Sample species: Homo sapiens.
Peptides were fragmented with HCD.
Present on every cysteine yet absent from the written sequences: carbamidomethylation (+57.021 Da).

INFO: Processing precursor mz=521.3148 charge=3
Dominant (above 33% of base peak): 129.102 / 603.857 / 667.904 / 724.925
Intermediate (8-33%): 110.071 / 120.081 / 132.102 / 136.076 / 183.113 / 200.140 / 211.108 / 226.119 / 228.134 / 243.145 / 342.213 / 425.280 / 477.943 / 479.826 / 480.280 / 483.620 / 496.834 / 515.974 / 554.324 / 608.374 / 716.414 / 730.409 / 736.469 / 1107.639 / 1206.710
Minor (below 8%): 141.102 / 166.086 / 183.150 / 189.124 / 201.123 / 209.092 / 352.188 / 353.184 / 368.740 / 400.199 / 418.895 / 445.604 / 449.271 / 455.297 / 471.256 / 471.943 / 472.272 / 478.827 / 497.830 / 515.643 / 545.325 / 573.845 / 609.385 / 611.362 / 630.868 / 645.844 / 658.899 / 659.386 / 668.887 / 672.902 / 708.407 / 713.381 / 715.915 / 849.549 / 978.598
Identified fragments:
132.102  y1
189.124  y2
352.188  y3
480.280  y4
608.374  y5
736.469  y6
368.740  y6++
849.549  y7
425.280  y7++
978.598  y8
1107.639  y9
554.324  y9++
1206.710  y10
603.857  y10++
667.904  y11++
445.604  y11+++
724.925  y12++
483.620  y12+++
228.134  b2
455.297  b4
713.381  b6
715.915  b12++
658.899  y11-H2O++
659.386  y11-NH3++
716.414  y12-NH3++
211.108  b2-NH3
200.140  a2
515.643  prec-NH3+++
243.145  internal-NK
342.213  internal-NKV
471.256  internal-NKVE
136.076  imm Y
515.974  prec-NH3+++ isotope
Proposed peptide: INKVEELKKKYGI, 0.99
Elemental formula: C72H124N18O20
Monoisotopic mass: 1560.9239 Da
Precursor error: -0.9 ppm
Explained intensity: 63%
Backbone bonds with an ion: 12 of 12
Taxon: Homo sapiens
Precursor neutral mass: 1560.923 Da